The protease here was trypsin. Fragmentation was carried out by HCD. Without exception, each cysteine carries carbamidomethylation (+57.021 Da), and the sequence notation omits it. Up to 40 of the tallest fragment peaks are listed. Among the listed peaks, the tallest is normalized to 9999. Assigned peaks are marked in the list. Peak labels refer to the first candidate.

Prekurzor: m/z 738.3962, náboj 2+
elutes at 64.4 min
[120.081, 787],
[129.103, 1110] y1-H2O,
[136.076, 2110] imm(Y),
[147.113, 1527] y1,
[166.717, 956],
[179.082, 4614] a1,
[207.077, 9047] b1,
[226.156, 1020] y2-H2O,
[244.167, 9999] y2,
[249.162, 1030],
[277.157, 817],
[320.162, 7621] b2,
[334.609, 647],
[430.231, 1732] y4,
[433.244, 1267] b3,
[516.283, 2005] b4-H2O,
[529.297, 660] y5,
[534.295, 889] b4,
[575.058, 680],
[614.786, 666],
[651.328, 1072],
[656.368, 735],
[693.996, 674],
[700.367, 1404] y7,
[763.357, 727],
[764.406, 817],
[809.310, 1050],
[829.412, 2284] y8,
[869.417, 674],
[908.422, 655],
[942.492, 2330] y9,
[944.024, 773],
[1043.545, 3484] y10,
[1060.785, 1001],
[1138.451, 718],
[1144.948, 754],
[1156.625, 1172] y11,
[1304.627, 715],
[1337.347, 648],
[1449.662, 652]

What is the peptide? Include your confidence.
(carb)-YILTIENGVGEPK (0.99)

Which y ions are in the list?
y1, y2, y4, y5, y7, y8, y9, y10 and y11.

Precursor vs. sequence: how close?
The theoretical m/z is 738.3907, which gives an error of +7.5 ppm.

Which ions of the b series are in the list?
b1, b2, b3 and b4.